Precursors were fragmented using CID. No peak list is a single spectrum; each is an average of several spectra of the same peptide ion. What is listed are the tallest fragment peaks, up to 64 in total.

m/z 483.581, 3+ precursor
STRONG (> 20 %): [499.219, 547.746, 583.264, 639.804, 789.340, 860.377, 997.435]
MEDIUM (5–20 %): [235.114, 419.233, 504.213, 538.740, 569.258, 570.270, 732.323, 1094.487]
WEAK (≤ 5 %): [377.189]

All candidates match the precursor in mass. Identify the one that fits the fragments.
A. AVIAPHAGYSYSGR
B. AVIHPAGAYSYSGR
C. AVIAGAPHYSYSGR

A, i.e. AVIAPHAGYSYSGR. For the b and y ions, the match counts are 10 for A, 5 for B and 6 for C.

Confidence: confident, 99%
Annotation: 569.258 (y(5)); 732.323 (y(6)); 789.340 (y(7)); 860.377 (y(8)); 997.435 (y(9)); 499.219 (y(9)^2+); 1094.487 (y(10)); 547.746 (y(10)^2+); 583.264 (y(11)^2+); 639.804 (y(12)^2+); 538.740 (y(10)-H2O^2+); 235.114 (internal PH); 377.189 (internal APHA); 419.233 (internal IAPH); 570.270 (y(5) M+1)